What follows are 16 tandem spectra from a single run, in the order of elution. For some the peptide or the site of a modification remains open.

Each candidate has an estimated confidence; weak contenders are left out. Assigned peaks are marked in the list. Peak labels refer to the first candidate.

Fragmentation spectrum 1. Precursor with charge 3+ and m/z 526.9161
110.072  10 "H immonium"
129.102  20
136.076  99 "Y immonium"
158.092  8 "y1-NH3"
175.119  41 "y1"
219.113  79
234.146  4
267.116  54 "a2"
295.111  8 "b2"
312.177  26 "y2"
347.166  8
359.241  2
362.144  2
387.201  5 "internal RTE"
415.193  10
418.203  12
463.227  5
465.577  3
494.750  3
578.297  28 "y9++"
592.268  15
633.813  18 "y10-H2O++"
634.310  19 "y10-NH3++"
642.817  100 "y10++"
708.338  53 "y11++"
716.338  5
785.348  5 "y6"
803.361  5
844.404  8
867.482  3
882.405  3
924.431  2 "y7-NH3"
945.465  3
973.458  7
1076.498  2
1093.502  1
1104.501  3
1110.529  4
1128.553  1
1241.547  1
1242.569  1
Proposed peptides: {"YMETLRTENEHR": "high, 98%"}

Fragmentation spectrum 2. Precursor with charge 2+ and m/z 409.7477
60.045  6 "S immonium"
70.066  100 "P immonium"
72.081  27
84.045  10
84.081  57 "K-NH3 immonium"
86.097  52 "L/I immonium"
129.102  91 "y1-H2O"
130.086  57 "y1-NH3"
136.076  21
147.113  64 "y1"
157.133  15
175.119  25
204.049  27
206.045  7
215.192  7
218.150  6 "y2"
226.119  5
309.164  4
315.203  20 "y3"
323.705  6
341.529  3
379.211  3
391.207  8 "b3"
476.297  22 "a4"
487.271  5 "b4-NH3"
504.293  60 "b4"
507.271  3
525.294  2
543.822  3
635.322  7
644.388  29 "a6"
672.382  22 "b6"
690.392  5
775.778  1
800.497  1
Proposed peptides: {"RFSLPAK": "low, 60%", "something else": "low, 40%"}

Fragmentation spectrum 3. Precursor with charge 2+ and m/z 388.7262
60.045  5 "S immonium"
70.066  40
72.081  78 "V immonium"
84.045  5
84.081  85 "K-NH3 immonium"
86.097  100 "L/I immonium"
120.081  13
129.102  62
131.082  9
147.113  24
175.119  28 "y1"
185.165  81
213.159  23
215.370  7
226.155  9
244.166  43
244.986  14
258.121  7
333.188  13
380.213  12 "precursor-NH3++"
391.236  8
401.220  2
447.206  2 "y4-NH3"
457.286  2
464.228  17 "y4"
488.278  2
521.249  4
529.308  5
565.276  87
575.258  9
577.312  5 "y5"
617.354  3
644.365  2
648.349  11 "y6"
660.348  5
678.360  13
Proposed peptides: {"KALSCVR": "fairly high, 85%", "something else": "very low, 15%"}

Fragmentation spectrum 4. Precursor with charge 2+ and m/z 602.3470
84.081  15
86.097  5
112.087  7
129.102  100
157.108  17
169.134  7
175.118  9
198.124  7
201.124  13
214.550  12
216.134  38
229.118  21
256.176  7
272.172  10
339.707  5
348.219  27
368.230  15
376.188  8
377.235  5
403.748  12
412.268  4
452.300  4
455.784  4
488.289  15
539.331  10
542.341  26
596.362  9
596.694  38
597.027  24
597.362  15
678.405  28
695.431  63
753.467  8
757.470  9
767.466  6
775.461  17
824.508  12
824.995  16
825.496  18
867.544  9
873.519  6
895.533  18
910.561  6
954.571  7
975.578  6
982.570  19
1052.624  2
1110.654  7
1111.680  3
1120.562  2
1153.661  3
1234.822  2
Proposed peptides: no reliable match
A peptide near this m/z would explain some peaks: RVPVTVTAASKPGLRPR, 3+, precursor 602.37. Ions: y1 175.118, b2 256.176, y2 272.172, b4 452.300, y6 695.431, b7 753.467, b9 895.533, y8 910.561, b10 982.570

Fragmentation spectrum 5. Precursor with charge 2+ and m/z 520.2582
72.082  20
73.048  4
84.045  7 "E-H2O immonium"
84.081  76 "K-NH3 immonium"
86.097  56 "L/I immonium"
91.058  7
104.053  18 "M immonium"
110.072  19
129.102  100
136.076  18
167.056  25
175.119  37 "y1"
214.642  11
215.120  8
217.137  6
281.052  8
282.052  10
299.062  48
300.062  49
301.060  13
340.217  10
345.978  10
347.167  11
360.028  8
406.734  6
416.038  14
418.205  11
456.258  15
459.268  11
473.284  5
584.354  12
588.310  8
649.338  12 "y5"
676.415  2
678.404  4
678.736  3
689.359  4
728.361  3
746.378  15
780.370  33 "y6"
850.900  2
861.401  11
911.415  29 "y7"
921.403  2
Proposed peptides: {"KMMEIMTR": "fairly high, 85%", "something else": "very low, 15%"}

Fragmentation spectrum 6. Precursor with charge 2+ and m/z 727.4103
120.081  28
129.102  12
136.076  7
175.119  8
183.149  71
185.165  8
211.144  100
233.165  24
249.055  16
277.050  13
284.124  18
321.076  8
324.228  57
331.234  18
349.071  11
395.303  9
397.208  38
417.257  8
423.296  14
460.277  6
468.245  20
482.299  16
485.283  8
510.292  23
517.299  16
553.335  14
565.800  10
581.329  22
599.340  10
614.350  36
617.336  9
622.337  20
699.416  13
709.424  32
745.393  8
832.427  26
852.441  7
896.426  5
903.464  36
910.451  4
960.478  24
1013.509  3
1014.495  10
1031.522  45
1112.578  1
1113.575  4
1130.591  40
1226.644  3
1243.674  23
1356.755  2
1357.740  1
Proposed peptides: not identified

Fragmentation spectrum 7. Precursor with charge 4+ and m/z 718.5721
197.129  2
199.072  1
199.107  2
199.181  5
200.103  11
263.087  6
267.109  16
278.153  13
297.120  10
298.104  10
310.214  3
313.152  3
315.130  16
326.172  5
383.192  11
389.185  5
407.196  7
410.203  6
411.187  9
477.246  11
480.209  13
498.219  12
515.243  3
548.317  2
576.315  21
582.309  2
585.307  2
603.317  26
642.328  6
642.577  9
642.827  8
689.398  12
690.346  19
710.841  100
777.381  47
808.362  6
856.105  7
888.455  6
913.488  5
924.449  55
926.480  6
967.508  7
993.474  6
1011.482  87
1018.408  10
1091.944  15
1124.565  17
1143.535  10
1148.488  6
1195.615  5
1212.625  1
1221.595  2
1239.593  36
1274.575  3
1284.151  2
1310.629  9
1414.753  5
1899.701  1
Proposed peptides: not identified

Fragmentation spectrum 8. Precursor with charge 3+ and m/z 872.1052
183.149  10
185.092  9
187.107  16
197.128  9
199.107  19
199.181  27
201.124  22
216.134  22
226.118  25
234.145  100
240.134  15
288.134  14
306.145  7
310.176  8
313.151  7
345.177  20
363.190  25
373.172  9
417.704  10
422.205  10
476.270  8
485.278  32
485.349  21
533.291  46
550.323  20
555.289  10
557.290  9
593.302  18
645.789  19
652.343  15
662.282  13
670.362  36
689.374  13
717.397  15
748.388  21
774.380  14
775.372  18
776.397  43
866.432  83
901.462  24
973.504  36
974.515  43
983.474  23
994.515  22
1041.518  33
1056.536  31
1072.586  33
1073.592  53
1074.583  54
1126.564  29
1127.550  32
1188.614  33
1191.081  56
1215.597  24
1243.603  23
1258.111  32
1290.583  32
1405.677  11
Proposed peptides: not identified

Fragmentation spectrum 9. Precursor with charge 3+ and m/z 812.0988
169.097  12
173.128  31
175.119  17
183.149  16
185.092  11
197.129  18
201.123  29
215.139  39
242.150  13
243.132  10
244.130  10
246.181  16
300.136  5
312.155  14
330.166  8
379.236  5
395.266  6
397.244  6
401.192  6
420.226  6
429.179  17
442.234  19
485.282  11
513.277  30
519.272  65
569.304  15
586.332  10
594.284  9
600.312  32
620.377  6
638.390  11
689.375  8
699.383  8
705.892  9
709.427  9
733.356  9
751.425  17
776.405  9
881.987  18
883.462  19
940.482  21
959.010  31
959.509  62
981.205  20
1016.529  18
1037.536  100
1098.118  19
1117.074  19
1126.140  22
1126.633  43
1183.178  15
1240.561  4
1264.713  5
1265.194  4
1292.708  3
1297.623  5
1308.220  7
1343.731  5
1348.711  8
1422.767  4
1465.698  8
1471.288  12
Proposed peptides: unassigned

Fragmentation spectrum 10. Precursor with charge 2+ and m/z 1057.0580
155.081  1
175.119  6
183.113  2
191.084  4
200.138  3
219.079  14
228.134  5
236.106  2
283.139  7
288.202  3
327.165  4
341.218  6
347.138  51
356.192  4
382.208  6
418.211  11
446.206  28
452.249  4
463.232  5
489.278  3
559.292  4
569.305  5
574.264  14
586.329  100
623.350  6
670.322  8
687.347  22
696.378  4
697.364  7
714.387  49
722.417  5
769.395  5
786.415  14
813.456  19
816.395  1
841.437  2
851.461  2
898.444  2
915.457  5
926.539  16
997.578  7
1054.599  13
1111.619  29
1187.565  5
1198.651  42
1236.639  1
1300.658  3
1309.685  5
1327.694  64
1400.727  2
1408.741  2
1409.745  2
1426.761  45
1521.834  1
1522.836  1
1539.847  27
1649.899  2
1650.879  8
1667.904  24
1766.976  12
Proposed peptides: not identified

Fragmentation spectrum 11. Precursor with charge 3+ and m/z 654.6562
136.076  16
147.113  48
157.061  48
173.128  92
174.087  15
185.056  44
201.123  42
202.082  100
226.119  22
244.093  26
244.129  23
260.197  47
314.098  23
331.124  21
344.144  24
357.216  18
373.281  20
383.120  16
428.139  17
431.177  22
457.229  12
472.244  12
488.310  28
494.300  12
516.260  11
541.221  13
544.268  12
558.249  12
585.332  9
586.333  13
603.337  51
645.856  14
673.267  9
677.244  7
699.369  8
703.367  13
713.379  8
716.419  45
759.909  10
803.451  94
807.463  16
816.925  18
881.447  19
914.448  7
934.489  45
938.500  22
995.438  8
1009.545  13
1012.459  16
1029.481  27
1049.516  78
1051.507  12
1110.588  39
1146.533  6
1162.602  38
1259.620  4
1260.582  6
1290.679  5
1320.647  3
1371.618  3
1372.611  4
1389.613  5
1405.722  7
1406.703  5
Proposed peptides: unassigned

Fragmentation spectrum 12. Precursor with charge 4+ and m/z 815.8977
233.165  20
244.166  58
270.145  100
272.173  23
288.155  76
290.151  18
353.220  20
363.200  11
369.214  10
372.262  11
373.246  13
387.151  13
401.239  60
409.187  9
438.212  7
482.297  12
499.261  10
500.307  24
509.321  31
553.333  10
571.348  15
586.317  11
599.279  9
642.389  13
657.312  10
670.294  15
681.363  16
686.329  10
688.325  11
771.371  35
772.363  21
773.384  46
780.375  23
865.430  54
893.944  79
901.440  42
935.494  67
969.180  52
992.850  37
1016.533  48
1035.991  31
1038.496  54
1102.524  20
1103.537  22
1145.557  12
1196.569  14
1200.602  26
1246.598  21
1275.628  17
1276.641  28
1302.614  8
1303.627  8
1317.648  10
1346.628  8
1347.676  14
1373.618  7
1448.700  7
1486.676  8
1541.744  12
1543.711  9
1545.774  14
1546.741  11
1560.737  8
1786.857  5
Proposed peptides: no peptide assigned

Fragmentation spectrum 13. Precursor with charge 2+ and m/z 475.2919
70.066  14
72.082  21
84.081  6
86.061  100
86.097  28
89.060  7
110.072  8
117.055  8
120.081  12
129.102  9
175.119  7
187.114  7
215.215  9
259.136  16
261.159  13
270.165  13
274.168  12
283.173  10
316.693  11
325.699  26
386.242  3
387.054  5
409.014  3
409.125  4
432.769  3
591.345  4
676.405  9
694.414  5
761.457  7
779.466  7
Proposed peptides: unassigned

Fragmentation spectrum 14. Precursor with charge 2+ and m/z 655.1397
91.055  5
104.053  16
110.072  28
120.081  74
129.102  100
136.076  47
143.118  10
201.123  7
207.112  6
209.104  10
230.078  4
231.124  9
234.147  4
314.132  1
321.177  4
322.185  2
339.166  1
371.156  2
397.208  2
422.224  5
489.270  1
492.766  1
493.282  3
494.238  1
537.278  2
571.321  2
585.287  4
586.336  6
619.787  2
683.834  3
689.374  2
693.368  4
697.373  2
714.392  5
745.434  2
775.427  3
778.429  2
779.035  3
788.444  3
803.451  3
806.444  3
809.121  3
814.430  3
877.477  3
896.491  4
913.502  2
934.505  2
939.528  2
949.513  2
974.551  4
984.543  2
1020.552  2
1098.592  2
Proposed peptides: unknown

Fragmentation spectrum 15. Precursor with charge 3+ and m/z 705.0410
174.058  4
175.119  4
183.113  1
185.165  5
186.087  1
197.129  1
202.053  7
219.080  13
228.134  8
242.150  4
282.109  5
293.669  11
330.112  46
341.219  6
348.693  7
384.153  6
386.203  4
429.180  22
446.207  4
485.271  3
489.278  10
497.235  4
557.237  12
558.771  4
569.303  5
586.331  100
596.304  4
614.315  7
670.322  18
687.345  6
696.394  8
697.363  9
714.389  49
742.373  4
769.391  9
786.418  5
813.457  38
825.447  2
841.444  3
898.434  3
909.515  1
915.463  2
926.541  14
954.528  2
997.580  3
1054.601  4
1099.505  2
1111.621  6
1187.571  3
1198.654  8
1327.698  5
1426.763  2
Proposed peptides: unassigned

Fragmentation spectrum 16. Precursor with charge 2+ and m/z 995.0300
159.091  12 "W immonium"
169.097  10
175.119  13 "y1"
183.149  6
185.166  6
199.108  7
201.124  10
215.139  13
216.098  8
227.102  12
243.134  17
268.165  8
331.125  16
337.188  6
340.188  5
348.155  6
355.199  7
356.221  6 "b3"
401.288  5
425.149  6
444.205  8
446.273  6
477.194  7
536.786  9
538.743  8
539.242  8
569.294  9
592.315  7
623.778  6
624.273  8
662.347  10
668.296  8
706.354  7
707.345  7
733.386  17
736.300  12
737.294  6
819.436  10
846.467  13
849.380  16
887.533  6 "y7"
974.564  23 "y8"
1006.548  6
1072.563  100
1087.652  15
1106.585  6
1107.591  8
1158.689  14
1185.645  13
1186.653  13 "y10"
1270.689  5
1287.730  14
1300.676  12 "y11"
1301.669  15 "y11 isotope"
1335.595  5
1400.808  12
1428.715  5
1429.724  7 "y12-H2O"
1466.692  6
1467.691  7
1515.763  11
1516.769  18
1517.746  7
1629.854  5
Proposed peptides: {"LLEWFNDPSLRDKVTR": "low, 50%", "something else": "low, 50%"}

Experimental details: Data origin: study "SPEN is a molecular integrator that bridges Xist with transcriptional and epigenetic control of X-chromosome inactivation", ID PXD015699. Organism(s): Mus musculus. The study asks how the Xist-binding protein SPEN mediates gene silencing during X-chromosome loss of activity in mouse embryos and embryonic stem cells. Proteomics after GFP-trap pull-down from nuclear extracts was used to identify protein partners of SPEN's SPOC domain. The sample: material: nuclear extract; extract: GFP-trap immunoprecipitate. Protein cleavage by trypsin. Instrument: Q Exactive HF-X, HCD.